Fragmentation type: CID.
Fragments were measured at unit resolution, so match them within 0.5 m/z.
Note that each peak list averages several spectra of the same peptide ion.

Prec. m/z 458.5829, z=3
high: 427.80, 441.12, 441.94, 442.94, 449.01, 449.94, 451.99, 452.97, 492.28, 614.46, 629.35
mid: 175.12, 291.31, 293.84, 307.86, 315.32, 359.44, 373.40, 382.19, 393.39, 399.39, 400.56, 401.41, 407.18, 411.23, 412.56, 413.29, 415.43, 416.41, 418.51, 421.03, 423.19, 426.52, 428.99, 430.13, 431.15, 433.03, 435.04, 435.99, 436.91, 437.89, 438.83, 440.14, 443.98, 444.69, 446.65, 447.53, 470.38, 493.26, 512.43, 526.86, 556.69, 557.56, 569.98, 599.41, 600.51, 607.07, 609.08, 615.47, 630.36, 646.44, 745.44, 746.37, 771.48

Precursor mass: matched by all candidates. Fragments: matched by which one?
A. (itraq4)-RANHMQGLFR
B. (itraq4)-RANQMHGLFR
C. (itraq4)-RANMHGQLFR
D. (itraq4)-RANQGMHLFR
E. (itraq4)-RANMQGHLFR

Best fit: B
Count the b and y ions that match: 8 for A, 14 for B, 6 for C, 9 for D and 11 for E.

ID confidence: almost certain, 99%
Assigned peaks:
  175.12 y1
  307.86 b4^2
  315.32 y5^2
  373.40 b5^2
  441.94 b6^2
  444.69 y7^2
  452.97 p-18^3
  470.38 b7^2
  492.28 y4
  493.26 y4 isotope
  526.86 b8^2
  600.51 b9^2
  614.46 b4
  615.47 b4 isotope
  629.35 y5
  630.36 y5 isotope
  745.44 b5
  746.37 b5 isotope